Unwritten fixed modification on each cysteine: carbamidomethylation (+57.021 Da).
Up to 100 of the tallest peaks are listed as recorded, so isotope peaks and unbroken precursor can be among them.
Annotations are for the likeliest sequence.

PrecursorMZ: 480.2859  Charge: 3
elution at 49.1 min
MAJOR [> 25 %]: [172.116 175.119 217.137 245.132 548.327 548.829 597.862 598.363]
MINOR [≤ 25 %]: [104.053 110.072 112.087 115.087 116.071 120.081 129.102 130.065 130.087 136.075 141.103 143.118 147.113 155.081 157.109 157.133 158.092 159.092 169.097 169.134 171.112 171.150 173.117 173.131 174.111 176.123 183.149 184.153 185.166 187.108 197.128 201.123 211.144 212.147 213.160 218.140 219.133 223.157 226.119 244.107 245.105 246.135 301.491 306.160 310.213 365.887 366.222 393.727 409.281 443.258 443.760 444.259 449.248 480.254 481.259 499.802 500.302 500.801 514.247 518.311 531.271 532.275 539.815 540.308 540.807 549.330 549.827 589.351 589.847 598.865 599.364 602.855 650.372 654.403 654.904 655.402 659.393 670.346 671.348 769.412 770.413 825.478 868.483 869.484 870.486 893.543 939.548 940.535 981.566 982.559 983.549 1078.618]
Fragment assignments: 104.053 Imm-M | 112.087 Imm-R-NH3 | 157.109 y1-H2O | 158.092 y1-NH3 | 169.134 internal VP-CO | 175.119 y1 | 176.123 y1 13C | 183.149 internal PL-CO | 184.153 internal PL-CO 13C | 185.166 internal IV-CO | 197.128 internal VP | 211.144 internal PL | 212.147 internal PL 13C | 213.160 internal IV | 217.137 a2 | 218.140 a2 13C | 226.119 internal PQ | 245.132 b2 | 246.135 b2 13C | 306.160 y2 | 310.213 internal IVP | 365.887 y9^3+ | 366.222 y9^3+ 13C | 393.727 y6^2+ | 409.281 internal VPLV | 443.258 y7^2+ | 443.760 y7^2+ 13C | 444.259 y7^2+ 13C2 | 499.802 y8^2+ | 500.302 y8^2+ 13C | 500.801 y8^2+ 13C2 | 514.247 y4-NH3 | 531.271 y4 | 532.275 y4 13C | 539.815 y9-NH3^2+ | 548.327 y9^2+ | 548.829 y9^2+ 13C | 549.330 y9^2+ 13C2 | 549.827 y9^2+ 13C3 | 589.351 y10-NH3^2+ | 597.862 y10^2+ | 598.363 y10^2+ 13C | 598.865 y10^2+ 13C2 | 599.364 y10^2+ 13C3 | 654.403 y11^2+ | 654.904 y11^2+ 13C | 655.402 y11^2+ 13C2 | 670.346 y5-NH3 | 671.348 y5-NH3 13C | 769.412 y6-NH3 | 770.413 y6-NH3 13C | 868.483 y7-NH3 | 869.484 y7-NH3 13C | 870.486 y7-NH3 13C2 | 981.566 y8-NH3 | 1078.618 y9-NH3
What it could be:
1) MIVPLVVRPQMR (prob. 0.99)
Modified residues: none
Elemental formula: C64H115N19O14S2
Mass error: +3.2 ppm
Measured neutral mass: 1437.836 Da
Order not shown by the fragments: V7-R8, P9-Q10

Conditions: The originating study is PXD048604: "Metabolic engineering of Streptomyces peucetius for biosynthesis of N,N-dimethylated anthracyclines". In terms of species, the sample is from Streptomyces peucetius subsp. caesius. Proteins were subjected to digestion with trypsin. These are HCD spectra acquired on Q Exactive HF.